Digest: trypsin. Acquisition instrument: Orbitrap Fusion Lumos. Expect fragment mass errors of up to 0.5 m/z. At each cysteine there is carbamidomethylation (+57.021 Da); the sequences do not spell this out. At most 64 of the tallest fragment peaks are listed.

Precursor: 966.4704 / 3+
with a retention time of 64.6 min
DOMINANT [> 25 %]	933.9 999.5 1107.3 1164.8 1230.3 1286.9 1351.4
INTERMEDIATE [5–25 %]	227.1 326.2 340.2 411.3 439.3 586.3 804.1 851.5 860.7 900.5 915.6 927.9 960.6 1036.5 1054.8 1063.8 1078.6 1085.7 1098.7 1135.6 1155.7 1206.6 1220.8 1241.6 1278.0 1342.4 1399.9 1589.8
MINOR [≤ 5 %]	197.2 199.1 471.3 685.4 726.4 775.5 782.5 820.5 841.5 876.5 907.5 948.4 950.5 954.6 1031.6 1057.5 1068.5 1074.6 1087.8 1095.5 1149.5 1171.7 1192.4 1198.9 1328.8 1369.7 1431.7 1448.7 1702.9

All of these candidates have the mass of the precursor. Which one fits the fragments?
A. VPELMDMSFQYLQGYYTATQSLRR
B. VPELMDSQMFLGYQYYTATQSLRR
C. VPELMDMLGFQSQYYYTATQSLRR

Final answer: B, VPELMDSQMFLGYQYYTATQSLRR.

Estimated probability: 0.99
Matched peaks:
ion	m/z
y9+	1095.5
y12++	775.5
y13++	804.1
y14++	860.7
y15++	933.9
y16++	999.5
y17++	1063.8
y18++	1107.3
y19++	1164.8
y20++	1230.3
y21++	1286.9
y22++	1351.4
y23++	1399.9
b2+	197.2
b3+	326.2
b4+	439.3
b6+	685.4
b8+	900.5
b9+	1031.6
y8-NH3+	915.6
y9-NH3+	1078.6
y10-NH3+	1241.6
y11-NH3+	1369.7
y13-NH3+	1589.8
y14-NH3+	1702.9
y14-H2O++	851.5
y19-H2O++	1155.7
y22-H2O++	1342.4
y23-H2O+++ or y23-NH3+++	927.9
precursor-H2O+++	960.6